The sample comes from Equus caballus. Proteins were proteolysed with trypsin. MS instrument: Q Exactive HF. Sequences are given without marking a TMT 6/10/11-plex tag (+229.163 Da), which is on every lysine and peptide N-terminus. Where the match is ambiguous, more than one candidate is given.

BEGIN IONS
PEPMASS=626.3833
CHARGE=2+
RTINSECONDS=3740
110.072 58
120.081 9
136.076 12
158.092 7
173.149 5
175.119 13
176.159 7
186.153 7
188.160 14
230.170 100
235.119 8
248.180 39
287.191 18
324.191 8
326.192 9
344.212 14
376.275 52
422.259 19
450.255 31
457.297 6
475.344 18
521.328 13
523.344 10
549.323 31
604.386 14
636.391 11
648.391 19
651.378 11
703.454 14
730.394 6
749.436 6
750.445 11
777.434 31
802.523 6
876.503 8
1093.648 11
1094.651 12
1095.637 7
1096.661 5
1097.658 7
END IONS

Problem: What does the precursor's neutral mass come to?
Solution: (m/z − 1.00728) × 2 = 1250.752 Da.

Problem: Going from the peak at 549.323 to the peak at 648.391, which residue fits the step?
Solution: The observed gap, 99.068, agrees with the residue mass of valine (V), 99.068.

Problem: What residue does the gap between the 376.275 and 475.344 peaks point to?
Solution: The match is valine (V): gap 99.069, residue mass 99.068.

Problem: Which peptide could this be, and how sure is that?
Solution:
#1 GYVVEVK [99%]

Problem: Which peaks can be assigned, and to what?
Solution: intact tag (230.170) | y1 (376.275) | b2 (450.255) | b3 (549.323) | b5 (777.434) | a2 (422.259) | b4 (648.391) | b1 (287.191) | y2 (475.344) | y3 (604.386) | y4 (703.454) | a3 (521.328) | immonium Y (136.076) | b6 (876.503) | a5 (749.436) | y5 (802.523)

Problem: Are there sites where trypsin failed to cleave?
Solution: None present.

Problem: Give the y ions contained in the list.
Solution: y1, y2, y3, y4 and y5.